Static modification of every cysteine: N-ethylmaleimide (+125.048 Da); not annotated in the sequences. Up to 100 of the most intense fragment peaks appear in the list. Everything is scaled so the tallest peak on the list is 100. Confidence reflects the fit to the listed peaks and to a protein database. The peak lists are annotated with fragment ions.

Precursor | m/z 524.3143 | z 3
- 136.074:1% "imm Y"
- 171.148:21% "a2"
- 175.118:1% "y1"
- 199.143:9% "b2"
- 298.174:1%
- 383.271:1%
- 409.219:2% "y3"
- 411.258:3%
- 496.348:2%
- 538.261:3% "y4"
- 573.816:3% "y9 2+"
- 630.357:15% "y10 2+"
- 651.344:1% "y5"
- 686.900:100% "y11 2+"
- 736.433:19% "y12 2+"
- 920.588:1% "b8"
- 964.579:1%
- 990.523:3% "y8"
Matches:
1) VVLLRPELLEAYR (prob. 99%)
PTMs: none
Molecular formula: C73H123N19O19
Theoretical neutral mass: 1569.9243 Da
Share of listed intensity explained: 95%
Bonds covered: 9 of 12
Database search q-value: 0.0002
Order taken from the database: P6-L8, A11-Y12

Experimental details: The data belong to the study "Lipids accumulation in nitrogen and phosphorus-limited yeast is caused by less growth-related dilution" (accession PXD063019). Species in the dataset: Yarrowia lipolytica and Rhodotorula toruloides. The protease here was trypsin. Precursor fragmentation: HCD.